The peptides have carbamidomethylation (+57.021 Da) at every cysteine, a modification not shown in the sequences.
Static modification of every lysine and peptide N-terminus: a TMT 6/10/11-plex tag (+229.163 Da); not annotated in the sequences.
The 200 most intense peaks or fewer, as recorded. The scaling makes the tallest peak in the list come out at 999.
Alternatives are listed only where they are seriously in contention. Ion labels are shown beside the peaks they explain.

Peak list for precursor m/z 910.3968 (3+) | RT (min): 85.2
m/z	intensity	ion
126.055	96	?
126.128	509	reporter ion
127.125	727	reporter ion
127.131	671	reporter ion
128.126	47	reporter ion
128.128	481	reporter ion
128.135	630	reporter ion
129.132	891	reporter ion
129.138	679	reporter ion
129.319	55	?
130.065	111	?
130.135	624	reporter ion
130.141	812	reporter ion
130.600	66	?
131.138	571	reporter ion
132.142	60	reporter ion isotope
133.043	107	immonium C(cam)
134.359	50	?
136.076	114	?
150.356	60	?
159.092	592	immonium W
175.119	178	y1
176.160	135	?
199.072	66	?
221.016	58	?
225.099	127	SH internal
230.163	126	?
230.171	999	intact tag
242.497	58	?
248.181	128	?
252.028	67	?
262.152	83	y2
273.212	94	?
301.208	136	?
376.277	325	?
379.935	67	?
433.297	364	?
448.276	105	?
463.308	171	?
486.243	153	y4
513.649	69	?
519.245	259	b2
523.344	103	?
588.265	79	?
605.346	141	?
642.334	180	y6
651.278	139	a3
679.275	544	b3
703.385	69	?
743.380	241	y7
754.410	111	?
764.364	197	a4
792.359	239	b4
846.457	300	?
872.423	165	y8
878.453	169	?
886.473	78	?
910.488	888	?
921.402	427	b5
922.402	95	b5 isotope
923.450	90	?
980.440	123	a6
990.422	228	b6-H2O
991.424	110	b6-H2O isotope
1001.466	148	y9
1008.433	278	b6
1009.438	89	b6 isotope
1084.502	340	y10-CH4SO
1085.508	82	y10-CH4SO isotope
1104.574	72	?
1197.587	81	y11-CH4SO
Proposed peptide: CECIESWGGCIM(+15.99)EETGVSHSR
Conf.: almost certain
Modifications: oxidation on M12 | Chemical formula: C107[13C]4H174N31[15N]O40S4 | Calculated mass: 2728.1552 Da | Precursor mass error: +4.9 ppm | Intensity explained: 74% | Protein's organism: Mus musculus | Measured neutral mass: 2728.169 Da | Order not shown by the fragments: C1-E2, W7-M12, G16-V17, S18-H19

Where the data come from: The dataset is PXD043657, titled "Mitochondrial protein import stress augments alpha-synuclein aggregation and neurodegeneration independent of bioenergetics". Organism of origin: Mus musculus. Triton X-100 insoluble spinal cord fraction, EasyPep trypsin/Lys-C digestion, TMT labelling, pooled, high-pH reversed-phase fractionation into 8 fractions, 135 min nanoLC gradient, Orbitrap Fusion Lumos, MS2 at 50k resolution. Experimental condition: material: spinal cord, Triton X-100 insoluble fraction; extract: 0.5% Triton X-100 insoluble fraction. Protease: trypsin. Spectra were acquired on Orbitrap Fusion Lumos.